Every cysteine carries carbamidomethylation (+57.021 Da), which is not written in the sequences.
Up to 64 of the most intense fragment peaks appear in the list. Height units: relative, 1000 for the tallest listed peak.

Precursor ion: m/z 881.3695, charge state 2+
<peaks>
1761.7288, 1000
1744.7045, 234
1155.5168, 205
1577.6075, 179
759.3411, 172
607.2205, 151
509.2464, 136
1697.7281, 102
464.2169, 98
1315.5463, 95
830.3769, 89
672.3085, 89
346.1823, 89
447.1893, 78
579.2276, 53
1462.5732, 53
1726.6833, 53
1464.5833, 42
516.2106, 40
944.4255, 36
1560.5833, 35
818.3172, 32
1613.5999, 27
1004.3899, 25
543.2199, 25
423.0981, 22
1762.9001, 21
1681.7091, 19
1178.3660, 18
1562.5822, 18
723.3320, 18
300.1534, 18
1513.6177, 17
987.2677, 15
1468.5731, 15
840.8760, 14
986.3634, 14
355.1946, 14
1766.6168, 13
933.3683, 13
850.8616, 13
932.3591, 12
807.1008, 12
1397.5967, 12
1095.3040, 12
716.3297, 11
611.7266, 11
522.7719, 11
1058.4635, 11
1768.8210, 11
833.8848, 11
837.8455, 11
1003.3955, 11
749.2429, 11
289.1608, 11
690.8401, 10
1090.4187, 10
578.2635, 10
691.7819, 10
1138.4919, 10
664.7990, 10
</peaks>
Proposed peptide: AIDM[Oxidation]CPNNASYYGNR
Confidence: 99%
Other possibilities: n/a
Modified residues: oxidation on M4 | Formula: C72H108N22O26S2 | Monoisotopic mass: 1760.7247 Da | Bond coverage: 12 of 14 | Organism: Mus musculus | Precursor neutral mass: 1760.724 Da | Order taken from the database: A1-I2, N14-R15
Identified fragments: 1761.7288 -> precursor+ | 1155.5168 -> y10+ | 1577.6075 -> y13+ | 759.3411 -> y6+ | 607.2205 -> b5+ | 509.2464 -> y4+ | 1315.5463 -> y11+ | 830.3769 -> y7+ | 672.3085 -> y5+ | 346.1823 -> y3+ | 447.1893 -> b4+ | 579.2276 -> a5+ | 1462.5732 -> y12+ | 944.4255 -> y8+ | 1560.5833 -> y13-NH3+ | 818.3172 -> b7+ | 543.2199 -> b5-CH4SO+ | 423.0981 -> int DM[Oxidation]C | 300.1534 -> b3+ | 1513.6177 -> y13-CH4SO+ | 986.3634 -> b9-NH3+ | 933.3683 -> b8+ isotope | 932.3591 -> b8+ | 1058.4635 -> y9+ | 1003.3955 -> b9+ | 289.1608 -> y2+ | 1090.4187 -> b10+ | 578.2635 -> y10++ | 1138.4919 -> y10-NH3+

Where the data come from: In terms of species, the sample is from Mus musculus. Cleaved with trypsin. These spectra were measured on timsTOF Pro. Fragment peaks have been charge-reduced to 1+ wherever their charge could be determined.